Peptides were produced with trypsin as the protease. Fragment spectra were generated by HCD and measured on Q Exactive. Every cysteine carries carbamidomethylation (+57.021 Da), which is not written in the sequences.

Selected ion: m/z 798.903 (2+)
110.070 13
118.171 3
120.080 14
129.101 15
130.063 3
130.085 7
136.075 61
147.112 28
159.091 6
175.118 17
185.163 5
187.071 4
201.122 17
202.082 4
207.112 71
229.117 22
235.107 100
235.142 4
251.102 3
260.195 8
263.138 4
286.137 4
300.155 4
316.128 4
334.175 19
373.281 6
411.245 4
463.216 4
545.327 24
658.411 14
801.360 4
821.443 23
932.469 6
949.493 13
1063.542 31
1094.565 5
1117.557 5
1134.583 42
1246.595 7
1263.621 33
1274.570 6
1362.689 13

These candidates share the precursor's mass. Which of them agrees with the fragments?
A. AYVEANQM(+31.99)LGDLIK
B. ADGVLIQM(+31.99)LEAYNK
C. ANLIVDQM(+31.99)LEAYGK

A, that is, AYVEANQM(+31.99)LGDLIK. Matched b and y fragment ions: 14 for A, 2 for B and 1 for C.

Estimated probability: 90%
Matched peaks: 129.101 is y1-H2O, 130.085 is y1-NH3, 136.075 is Y immonium, 147.112 is y1, 201.122 is internal-VE-CO, 207.112 is a2, 229.117 is internal-VE, 235.107 is b2, 235.142 is internal-YV-CO, 260.195 is y2, 263.138 is internal-YV, 286.137 is internal-LGD, 300.155 is internal-VEA, 334.175 is b3, 373.281 is y3, 463.216 is b4, 545.327 is y5, 658.411 is y6, 821.443 is y7, 932.469 is y8-NH3, 949.493 is y8, 1063.542 is y9, 1117.557 is y10-NH3, 1134.583 is y10, 1246.595 is y11-NH3, 1263.621 is y11, 1362.689 is y12